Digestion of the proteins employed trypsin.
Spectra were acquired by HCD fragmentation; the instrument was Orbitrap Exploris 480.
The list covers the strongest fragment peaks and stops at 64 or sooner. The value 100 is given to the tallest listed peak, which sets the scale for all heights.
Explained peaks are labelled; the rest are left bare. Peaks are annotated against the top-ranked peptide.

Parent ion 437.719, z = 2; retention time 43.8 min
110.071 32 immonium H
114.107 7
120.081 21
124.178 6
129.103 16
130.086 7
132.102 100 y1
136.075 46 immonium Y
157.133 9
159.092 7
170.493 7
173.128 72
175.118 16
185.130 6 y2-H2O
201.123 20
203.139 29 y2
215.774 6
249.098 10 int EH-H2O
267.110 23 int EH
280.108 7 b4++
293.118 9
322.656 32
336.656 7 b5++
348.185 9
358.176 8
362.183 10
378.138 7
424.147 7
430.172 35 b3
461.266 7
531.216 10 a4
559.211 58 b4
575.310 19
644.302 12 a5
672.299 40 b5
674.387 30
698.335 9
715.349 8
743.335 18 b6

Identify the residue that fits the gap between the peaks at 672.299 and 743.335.
The gap equals 71.036 and corresponds to alanine (A), which has a residue mass of 71.037.

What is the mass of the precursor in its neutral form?
Result 873.423 Da; calc: (m/z − 1.00728) × 2.

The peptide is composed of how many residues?
Residue count: 7.

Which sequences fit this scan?
YEHELAL
How sure: high, 95%
Other contenders: none